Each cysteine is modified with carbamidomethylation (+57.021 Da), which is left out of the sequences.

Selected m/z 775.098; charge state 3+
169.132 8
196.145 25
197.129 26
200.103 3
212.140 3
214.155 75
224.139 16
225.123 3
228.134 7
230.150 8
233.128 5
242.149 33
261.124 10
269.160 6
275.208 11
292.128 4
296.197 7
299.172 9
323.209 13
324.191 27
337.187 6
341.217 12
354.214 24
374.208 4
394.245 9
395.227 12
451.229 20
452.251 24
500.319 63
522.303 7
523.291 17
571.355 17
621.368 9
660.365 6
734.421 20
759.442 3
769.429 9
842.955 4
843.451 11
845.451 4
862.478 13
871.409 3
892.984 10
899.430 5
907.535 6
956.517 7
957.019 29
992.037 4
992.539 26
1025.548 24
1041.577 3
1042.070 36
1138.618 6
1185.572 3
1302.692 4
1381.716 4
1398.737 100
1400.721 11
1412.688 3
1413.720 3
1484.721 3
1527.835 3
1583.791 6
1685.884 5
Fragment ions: 275.208 y(2) | 500.319 y(4) | 571.355 y(5) | 734.421 y(6) | 862.478 y(7) | 1025.548 y(8) | 1138.618 y(9) | 1398.737 y(11) | 842.955 y(14)++ | 956.517 y(17)++ | 992.037 y(18)++ | 1041.577 y(19)++ | 242.149 b(2) | 341.217 b(3) | 845.451 y(7)-NH3 | 1381.716 y(11)-NH3 | 224.139 b(2)-H2O | 225.123 b(2)-NH3 | 323.209 b(3)-H2O | 324.191 b(3)-NH3 | 394.245 b(4)-H2O | 395.227 b(4)-NH3 | 452.251 b(5)-NH3 | 522.303 b(6)-H2O | 523.291 b(6)-NH3 | 621.368 b(7)-H2O | 907.535 b(10)-H2O | 214.155 a(2) | 769.429 precursor-NH3+++ | 200.103 internal AGA | 212.140 internal TK-H2O | 228.134 internal VAG | 230.150 internal TK | 233.128 internal PY-CO | 261.124 internal PY | 292.128 internal YQ | 299.172 internal VAGA | 354.214 internal PQK | 374.208 internal PYI
Top candidate: QIVAGAVGTKPYIYQYAPQKK
Probability: 0.99
Other contenders: nothing close
Elemental formula: C109H171N27O29
Matched intensity: 70%
Bond coverage: 12 of 20
Protein match: Survival factor 1 (SMACR_01812, A0A8S9A091)
Residues: 333-353
Taxon: Sordaria macrospora
Measured neutral mass: 2322.272 Da
Residues whose order the peaks leave open: Q1-I2, G5-V7, G8-K10, P11-Y12, P18-Q19

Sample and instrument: Species: Sordaria macrospora. Sample details: strain: R19027 (wild type); genotype: wild type; genome: PRJNA391581; material: mycelium; time: 7 days; medium: BMM liquid medium; method: trypsin digestion, pH 8. Protein digestion was performed with trypsin.